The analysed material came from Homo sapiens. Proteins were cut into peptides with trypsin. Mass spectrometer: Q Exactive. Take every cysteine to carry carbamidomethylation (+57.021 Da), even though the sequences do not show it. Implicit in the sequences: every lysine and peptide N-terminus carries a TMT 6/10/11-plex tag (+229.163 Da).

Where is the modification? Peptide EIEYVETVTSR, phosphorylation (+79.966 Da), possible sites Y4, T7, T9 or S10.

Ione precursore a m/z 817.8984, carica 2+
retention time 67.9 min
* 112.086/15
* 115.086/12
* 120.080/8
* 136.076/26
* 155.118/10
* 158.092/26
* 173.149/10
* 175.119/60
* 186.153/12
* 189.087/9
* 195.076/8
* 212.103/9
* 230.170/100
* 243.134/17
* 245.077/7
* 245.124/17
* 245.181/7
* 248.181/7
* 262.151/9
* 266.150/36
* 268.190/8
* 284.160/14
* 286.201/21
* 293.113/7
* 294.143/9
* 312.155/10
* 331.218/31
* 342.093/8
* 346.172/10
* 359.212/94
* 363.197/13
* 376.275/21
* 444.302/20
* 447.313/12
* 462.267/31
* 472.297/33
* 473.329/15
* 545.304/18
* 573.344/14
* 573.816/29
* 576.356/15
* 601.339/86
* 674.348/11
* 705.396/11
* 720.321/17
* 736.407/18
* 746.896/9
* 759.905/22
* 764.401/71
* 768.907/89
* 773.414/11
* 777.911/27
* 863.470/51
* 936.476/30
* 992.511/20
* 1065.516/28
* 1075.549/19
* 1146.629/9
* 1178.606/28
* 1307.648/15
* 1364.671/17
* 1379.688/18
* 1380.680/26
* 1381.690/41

y3 at 363.197 and y4 at 462.267 will fit T7 but will not fit T9. The observation of b4 at 764.401, b5 at 863.470 and b6 at 992.511 is consistent with T7 and inconsistent with Y4. Compatible with y2 at 262.151, y3 at 363.197 and y4 at 462.267: T7. Not compatible: S10. Site: T7. Peptide: EIEYVET[Phospho]VTSR.

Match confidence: 0.99
Interpreted peaks: 112.086 imm(R-NH3), 136.076 imm(Y), 158.092 y1-NH3, 175.119 y1, 189.087 internal-TS, 230.170 cleaved tag, 243.134 internal-IE, 245.124 y2-NH3, 262.151 y2, 293.113 internal-EY, 331.218 a1, 346.172 y3-NH3, 359.212 b1, 363.197 y3, 444.302 a2, 462.267 y4, 472.297 b2, 545.304 y5-H3PO4, 573.344 a3, 601.339 b3, 674.348 y6-H3PO4, 736.407 a4, 764.401 b4, 768.907 p-H3PO4²⁺, 773.414 y7-H3PO4, 863.470 b5, 936.476 y8-H3PO4, 992.511 b6, 1065.516 y9-H3PO4, 1075.549 b7-H3PO4, 1178.606 y10-H3PO4